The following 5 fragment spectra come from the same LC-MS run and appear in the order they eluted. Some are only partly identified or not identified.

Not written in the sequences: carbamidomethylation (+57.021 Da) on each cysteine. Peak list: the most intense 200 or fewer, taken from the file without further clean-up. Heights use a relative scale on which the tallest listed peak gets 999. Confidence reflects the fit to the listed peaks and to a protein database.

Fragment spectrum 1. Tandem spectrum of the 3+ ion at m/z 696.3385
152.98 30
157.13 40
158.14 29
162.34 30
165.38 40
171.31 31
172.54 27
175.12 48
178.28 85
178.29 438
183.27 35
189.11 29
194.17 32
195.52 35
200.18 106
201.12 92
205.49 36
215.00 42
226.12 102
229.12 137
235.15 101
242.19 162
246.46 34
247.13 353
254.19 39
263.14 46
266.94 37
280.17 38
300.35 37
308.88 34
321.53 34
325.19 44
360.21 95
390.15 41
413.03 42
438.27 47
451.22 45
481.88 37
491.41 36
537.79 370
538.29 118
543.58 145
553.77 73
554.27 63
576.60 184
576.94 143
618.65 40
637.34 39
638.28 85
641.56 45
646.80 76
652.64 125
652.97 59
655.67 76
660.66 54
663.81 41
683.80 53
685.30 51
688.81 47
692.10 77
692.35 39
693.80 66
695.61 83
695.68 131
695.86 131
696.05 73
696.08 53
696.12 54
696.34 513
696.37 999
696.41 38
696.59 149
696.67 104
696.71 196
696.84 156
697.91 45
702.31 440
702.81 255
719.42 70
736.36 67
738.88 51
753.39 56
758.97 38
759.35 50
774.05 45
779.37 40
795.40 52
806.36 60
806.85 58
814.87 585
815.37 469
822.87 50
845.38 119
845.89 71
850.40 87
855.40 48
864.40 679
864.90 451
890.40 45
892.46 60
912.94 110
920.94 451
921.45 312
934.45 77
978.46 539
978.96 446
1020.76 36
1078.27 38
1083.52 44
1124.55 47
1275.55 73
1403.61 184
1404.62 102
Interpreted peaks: none
Suggested sequence: no peptide assigned

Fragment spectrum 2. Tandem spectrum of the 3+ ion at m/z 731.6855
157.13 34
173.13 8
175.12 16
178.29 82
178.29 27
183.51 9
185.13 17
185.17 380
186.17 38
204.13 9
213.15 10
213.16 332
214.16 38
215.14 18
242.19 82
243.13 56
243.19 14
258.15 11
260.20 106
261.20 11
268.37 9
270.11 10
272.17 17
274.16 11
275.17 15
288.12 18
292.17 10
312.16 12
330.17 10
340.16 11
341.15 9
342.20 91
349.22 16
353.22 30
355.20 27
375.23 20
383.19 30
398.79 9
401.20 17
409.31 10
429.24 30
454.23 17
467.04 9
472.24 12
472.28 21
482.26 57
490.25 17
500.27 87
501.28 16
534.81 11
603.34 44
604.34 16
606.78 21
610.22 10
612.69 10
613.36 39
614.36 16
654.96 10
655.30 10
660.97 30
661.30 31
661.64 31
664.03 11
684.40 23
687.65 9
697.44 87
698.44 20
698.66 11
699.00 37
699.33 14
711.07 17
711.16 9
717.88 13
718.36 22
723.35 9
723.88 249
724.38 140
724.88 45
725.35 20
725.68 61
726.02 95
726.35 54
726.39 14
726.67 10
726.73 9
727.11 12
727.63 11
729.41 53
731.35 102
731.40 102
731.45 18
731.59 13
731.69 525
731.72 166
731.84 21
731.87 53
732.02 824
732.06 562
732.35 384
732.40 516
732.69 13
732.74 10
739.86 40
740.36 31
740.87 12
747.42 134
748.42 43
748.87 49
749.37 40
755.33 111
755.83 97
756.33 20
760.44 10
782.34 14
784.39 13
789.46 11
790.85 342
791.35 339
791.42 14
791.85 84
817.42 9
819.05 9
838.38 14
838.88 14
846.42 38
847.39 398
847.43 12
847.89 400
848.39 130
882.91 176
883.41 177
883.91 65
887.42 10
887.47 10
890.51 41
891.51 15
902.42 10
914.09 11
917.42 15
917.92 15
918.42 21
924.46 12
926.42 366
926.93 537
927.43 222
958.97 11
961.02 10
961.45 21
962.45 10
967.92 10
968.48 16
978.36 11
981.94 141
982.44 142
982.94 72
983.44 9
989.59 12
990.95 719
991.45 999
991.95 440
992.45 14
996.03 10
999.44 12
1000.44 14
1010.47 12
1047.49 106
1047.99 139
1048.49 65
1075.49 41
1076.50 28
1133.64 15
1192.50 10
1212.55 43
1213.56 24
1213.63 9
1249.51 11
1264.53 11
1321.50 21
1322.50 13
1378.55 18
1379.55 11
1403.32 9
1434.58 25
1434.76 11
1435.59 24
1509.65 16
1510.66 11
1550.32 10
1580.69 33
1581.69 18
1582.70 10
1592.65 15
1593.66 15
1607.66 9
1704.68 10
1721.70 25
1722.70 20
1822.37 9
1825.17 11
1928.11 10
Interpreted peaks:
- y19²⁺+i, 991.45
- y19²⁺, 990.95
- y18²⁺+i, 926.93
- prec³⁺, 731.69
- y19²⁺+2i, 991.95
- y16²⁺+i, 847.89
- y16²⁺, 847.39
- a2, 185.17
- y18²⁺, 926.42
- y15²⁺, 790.85
- y15²⁺+i, 791.35
- b2, 213.16
- y18²⁺+2i, 927.43
- y17²⁺+i, 883.41
- y17²⁺, 882.91
- y19-H2O²⁺+i, 982.44
- y19-H2O²⁺, 981.94
- y20²⁺+i, 1047.99
- y16²⁺+2i, 848.39
- y14²⁺, 755.33
- y2, 260.20
- y20²⁺, 1047.49
- y14²⁺+i, 755.83
- prec-NH3³⁺, 726.02
- b3, 342.20
- b5, 500.27
- y15²⁺+2i, 791.85
- y2-H2O, 242.19
- y19-H2O²⁺+2i, 982.94
- y20²⁺+2i, 1048.49
- y17²⁺+2i, 883.91
- prec-H2O³⁺, 725.68
- b5-H2O, 482.26
- internal-LE, 243.13
- prec-NH3³⁺+i, 726.35
- y5, 603.34
- y11, 1212.55
- y10, 1075.49
- b6, 613.36
- b2+i, 214.16
- a2+i, 186.17
- y8, 846.42
- internal-AI-CO, 157.13
- y15, 1580.69
- y19³⁺+i, 661.30
- y19³⁺+2i, 661.64
- y19³⁺, 660.97
- b4, 429.24
- y10+i, 1076.50
- y11+i, 1213.56
- b7, 684.40
- y6, 718.36
- y9, 961.45
- a5, 472.28
- y11²⁺, 606.78
- y18-H2O²⁺+2i, 918.42
- y3, 375.23
- y14²⁺+2i, 756.33
- y15+i, 1581.69
- internal-ESA, 288.12
- internal-LE-CO, 215.14
- internal-AI, 185.13
- internal-LESA, 401.20
- y4, 490.25
- y5+i, 604.34
- b5+i, 501.28
- b6+i, 614.36
- y14, 1509.65
- y18-H2O²⁺, 917.42
- y18-H2O²⁺+i, 917.92
- y16-H2O²⁺+i, 838.88
- y2-H2O+i, 243.19
- y15-NH3²⁺, 782.34
- y19²⁺+3i, 992.45
- y16-H2O²⁺, 838.38
- y8+i, 847.43
- internal-LES-H2O, 312.16
- y4-H2O, 472.24
- y14+i, 1510.66
- y2+i, 261.20
- y20³⁺, 698.66
- internal-LES, 330.17
- internal-ESA-H2O, 270.11
- y9+i, 962.45
- y15+2i, 1582.70
- y19-H2O²⁺+3i, 983.44
Suggested sequence: VLESAIAN(-17.03)AEHNDGADIDDLK
How sure: 70%

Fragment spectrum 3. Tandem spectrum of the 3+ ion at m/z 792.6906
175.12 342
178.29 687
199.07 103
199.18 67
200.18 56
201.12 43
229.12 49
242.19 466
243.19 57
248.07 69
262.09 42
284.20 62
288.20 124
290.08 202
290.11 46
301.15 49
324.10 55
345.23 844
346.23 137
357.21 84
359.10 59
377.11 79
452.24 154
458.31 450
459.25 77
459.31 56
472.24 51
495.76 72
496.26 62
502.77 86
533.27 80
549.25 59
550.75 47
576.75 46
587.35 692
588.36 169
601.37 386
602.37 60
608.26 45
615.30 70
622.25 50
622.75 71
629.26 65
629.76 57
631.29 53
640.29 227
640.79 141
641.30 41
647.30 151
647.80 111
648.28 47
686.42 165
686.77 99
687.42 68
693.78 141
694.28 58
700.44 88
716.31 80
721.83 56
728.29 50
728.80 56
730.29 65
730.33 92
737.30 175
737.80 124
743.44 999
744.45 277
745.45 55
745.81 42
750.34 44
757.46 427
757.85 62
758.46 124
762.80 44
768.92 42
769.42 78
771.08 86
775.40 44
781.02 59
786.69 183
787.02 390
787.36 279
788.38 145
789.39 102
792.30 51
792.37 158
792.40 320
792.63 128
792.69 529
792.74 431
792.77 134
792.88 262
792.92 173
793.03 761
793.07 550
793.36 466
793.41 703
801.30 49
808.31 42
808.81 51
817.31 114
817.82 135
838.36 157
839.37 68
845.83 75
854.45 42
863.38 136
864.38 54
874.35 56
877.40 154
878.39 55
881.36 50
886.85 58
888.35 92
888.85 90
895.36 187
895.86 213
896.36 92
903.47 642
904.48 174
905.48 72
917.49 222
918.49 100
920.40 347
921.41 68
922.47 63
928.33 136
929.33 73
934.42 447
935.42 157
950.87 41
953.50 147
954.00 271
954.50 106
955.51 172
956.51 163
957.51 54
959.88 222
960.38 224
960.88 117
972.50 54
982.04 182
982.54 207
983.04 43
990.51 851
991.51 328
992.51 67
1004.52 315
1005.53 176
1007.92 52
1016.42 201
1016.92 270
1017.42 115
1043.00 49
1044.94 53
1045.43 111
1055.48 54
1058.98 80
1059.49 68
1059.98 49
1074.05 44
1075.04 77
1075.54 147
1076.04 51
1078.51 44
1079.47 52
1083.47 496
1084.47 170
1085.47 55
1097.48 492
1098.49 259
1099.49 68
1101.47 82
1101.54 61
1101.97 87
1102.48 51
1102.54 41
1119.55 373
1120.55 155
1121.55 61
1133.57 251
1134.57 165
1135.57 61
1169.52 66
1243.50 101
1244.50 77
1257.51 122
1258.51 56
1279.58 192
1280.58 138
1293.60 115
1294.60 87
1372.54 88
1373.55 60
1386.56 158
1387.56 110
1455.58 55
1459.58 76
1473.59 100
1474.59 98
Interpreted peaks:
- y7, 743.44
- y9, 990.51
- y3, 345.23
- y5, 587.35
- y8, 903.47
- prec³⁺, 792.69
- b9, 1097.48
- y4, 458.31
- b8, 934.42
- prec-NH3³⁺, 787.02
- y10, 1119.55
- y1, 175.12
- y9+i, 991.51
- prec-NH3³⁺+i, 787.36
- y7+i, 744.45
- b17²⁺+i, 1016.92
- b9+i, 1098.49
- y11²⁺, 640.29
- b16²⁺+i, 960.38
- b16²⁺, 959.88
- b15²⁺+i, 895.86
- internal-CE, 290.08
- b17²⁺, 1016.42
- y11, 1279.58
- b15²⁺, 895.36
- prec-H2O³⁺, 786.69
- b12²⁺, 737.30
- y8+i, 904.48
- y5+i, 588.36
- y6, 686.42
- b11, 1386.56
- b8+i, 935.42
- y10+i, 1120.55
- y8²⁺, 452.24
- b7, 877.40
- y11²⁺+i, 640.79
- b11²⁺, 693.78
- y11+i, 1280.58
- y3+i, 346.23
- b13²⁺+i, 817.82
- b12²⁺+i, 737.80
- y2, 288.20
- b10, 1257.51
- b16²⁺+2i, 960.88
- b17²⁺+2i, 1017.42
- b13²⁺, 817.31
- b18²⁺+i, 1045.43
- b11+i, 1387.56
- b12, 1473.59
- b12+i, 1474.59
- b15²⁺+2i, 896.36
- b6, 730.33
- b19²⁺+i, 1101.97
- b3, 357.21
- b19²⁺, 1101.47
- internal-CES, 377.11
- b14²⁺, 845.83
- y9²⁺, 495.76
- y8+2i, 905.48
- b5, 615.30
- internal-SC, 248.07
- b9+2i, 1099.49
- y6+i, 687.42
- y9+2i, 992.51
- b10²⁺, 629.26
- internal-IGI, 284.20
- y9²⁺+i, 496.26
- y10-H2O, 1101.54
- y10+2i, 1121.55
- internal-CES-H2O, 359.10
- b9²⁺, 549.25
- b11²⁺+i, 694.28
- b15-NH3²⁺, 886.85
- b10²⁺+i, 629.76
- a2, 200.18
- y12²⁺, 721.83
- b10+i, 1258.51
- b12-H2O²⁺+i, 728.80
- y4+i, 459.31
- y7+2i, 745.45
- b7+i, 878.39
- internal-YC, 324.10
- b12-H2O, 1455.58
- y9-H2O, 972.50
- b18²⁺, 1044.94
- y11-H2O²⁺, 631.29
- b9-H2O, 1079.47
- b17-NH3²⁺, 1007.92
- b4, 472.24
- b19²⁺+2i, 1102.48
- b13-H2O²⁺+i, 808.81
- b12-H2O²⁺, 728.29
- internal-VE, 229.12
- y13²⁺, 750.34
- internal-VE-CO, 201.12
- b13-H2O²⁺, 808.31
- internal-CE-CO, 262.09
- y10-H2O+i, 1102.54
- y11²⁺+2i, 641.30
- b16-H2O²⁺, 950.87
Suggested sequence: KVEDE(+14.02)DFGYCESCGVEIGIR
How sure: 75%

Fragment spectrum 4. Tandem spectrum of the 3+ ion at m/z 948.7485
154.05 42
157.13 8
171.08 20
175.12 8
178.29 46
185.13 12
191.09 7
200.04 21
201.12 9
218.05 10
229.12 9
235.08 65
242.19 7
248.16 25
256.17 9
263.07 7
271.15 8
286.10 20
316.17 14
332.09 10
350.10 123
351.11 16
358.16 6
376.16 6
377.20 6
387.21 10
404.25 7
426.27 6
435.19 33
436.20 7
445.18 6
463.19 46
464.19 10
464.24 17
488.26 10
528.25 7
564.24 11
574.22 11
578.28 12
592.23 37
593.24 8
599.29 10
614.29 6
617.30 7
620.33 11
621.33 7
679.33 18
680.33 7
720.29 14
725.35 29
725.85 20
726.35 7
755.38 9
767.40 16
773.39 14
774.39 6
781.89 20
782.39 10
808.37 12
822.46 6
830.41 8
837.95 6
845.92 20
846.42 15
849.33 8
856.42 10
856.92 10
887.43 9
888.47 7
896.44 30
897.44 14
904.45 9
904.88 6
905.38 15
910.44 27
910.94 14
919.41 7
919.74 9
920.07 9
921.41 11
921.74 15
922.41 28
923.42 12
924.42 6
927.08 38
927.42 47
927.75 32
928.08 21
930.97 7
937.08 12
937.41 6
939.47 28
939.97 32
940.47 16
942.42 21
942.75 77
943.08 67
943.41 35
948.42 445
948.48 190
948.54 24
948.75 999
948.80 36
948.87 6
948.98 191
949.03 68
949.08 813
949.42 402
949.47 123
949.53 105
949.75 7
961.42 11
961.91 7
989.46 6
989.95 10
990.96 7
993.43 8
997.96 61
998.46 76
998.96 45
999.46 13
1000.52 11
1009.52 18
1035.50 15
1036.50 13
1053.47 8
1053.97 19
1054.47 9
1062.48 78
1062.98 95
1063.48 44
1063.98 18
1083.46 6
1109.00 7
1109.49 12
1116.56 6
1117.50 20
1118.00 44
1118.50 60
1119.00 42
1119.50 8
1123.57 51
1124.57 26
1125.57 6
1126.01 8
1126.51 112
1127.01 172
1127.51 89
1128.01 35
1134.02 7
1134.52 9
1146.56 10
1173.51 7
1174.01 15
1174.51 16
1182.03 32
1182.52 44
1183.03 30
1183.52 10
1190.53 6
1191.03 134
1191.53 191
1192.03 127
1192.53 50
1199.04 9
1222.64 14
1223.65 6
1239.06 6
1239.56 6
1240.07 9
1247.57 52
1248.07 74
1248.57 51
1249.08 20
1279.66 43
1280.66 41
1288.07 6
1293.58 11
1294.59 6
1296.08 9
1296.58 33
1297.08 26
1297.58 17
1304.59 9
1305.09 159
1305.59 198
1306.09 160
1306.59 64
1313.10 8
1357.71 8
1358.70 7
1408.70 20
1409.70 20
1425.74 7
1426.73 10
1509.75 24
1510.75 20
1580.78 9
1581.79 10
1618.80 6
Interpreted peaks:
- prec³⁺, 948.75
- prec-H2O³⁺, 942.75
- prec-H2O³⁺+i, 943.08
- prec-H2O³⁺+2i, 943.41
- y12²⁺, 725.35
- y8, 922.41
- y15²⁺, 910.44
- y2, 248.16
- y13²⁺, 781.89
- y14²⁺, 845.92
- y12²⁺+i, 725.85
- y6, 679.33
- y4, 464.24
- b14²⁺, 905.38
- y9, 1035.50
- y14²⁺+i, 846.42
- y15²⁺+i, 910.94
- y9+i, 1036.50
- y7, 808.37
- y8+i, 923.42
- y5, 578.28
- y11, 1293.58
- y13²⁺+i, 782.39
- y22³⁺, 919.74
- y22³⁺+i, 920.07
- y6+i, 680.33
- y12²⁺+2i, 726.35
- y11+i, 1294.59
- b17²⁺, 1083.46
- y3, 377.20
- y8+2i, 924.42
Suggested sequence: SM(+31.99)DLEQECEQLREELNETNSETK
How sure: 30%

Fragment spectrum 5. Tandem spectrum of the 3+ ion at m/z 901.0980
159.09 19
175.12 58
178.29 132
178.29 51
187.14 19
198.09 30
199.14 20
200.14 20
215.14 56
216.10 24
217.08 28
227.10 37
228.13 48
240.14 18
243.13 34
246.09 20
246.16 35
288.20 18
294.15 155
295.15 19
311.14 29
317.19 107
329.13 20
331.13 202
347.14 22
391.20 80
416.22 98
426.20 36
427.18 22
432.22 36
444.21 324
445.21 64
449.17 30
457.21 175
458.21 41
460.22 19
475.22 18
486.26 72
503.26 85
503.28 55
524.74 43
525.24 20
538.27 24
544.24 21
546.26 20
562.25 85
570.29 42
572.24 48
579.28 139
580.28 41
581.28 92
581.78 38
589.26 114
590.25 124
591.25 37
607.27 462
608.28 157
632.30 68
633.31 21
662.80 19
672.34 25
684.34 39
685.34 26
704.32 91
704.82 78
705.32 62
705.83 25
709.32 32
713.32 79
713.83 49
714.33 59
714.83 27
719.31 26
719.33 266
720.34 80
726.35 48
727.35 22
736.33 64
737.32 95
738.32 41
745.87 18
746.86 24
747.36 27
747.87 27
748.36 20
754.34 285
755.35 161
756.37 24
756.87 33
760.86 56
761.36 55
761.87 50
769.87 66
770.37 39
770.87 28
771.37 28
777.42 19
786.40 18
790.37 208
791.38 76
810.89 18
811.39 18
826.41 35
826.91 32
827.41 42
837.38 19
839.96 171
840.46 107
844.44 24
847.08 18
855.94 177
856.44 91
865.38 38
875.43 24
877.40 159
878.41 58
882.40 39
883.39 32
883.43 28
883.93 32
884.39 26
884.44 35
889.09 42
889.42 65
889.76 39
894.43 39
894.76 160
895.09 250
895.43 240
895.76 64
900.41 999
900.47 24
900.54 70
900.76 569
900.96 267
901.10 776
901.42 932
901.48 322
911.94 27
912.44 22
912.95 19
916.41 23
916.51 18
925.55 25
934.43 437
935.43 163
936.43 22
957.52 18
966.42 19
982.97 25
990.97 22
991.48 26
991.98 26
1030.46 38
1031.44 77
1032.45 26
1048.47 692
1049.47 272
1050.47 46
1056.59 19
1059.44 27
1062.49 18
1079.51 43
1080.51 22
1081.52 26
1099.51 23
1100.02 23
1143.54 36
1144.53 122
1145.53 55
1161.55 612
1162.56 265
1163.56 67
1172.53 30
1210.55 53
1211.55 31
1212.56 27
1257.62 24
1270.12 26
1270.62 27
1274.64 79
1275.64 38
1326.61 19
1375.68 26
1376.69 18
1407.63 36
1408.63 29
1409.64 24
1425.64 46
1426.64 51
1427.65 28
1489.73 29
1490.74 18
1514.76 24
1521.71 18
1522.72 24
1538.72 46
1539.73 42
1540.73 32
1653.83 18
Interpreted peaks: none
Suggested sequence: no peptide assigned

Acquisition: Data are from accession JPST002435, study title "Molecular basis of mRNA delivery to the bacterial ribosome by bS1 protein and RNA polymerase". The sample material stems from Escherichia coli. The study examines how the 30S ribosomal subunit is recruited to mRNAs by ribosomal protein bS1 and RNA polymerase, combining cryo-EM, single-molecule fluorescence and whole-cell cross-linking mass spectrometry. These runs are peptide size-exclusion fractions of one cross-linked E. coli sample enriched by RNA polymerase (RpoB) pull-down, each injected once or twice. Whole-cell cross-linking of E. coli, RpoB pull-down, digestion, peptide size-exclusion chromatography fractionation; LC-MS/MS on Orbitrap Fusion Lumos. Recorded for this sample: fraction: peptide SEC fraction 8. The proteins underwent trypsin digestion. Fragmentation was carried out by HCD, with Orbitrap Fusion Lumos as the instrument.